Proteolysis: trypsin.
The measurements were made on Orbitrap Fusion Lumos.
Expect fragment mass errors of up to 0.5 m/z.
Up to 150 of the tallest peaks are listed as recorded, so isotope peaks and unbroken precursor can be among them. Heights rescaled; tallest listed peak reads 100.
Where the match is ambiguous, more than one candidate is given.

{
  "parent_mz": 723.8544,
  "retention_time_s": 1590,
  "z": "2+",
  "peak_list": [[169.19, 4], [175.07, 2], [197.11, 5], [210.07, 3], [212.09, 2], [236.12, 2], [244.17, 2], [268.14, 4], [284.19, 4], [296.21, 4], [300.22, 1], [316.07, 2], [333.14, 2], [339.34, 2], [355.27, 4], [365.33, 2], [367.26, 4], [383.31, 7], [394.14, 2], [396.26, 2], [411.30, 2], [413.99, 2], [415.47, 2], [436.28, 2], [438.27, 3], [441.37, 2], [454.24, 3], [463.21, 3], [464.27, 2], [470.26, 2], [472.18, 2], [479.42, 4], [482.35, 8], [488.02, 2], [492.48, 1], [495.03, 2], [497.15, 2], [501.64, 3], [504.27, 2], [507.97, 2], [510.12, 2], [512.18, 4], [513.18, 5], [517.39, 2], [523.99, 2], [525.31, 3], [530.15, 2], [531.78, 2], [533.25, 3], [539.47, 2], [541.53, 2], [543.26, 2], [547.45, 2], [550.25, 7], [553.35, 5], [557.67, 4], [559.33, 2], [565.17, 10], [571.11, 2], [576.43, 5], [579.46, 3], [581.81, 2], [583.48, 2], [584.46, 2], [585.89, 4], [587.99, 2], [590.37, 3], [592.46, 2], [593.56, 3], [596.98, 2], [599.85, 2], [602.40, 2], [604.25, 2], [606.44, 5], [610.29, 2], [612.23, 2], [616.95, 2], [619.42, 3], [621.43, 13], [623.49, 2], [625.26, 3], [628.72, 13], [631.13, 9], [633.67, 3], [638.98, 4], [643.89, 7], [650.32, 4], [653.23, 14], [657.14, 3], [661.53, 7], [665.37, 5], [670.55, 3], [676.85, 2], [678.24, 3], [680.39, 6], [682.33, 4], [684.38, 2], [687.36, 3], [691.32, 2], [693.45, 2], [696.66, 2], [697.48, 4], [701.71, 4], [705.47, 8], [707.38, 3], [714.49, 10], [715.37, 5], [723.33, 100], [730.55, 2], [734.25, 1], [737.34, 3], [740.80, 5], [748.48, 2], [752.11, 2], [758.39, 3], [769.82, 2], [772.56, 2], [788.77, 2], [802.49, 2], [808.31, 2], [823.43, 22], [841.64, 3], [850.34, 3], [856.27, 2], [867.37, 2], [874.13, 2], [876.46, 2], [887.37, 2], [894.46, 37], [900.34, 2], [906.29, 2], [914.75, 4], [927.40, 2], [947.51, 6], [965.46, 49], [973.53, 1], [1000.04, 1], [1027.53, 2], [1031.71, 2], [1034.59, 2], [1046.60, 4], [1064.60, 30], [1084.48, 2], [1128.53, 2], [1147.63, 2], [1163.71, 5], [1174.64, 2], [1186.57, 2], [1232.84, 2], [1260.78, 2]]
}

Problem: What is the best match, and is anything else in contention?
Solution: DAPVVAATTAAC[Carbamidomethyl]GSR, high

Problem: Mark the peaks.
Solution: [(965.46, "y10"), (894.46, "y9"), (1064.60, "y11"), (823.43, "y8"), (621.43, "y6"), (631.13, "y13^2+"), (482.35, "b5"), (383.31, "b4"), (550.25, "y5"), (947.51, "y10-18"), (1163.71, "y12"), (553.35, "b6"), (606.44, "b7-18"), (697.48, "a8"), (284.19, "b3"), (1046.60, "y11-18"), (355.27, "a4"), (169.19, "b2-18"), (1128.53, "b12"), (876.46, "y9-18"), (1260.78, "y13"), (244.17, "y2-18"), (365.33, "b4-18")]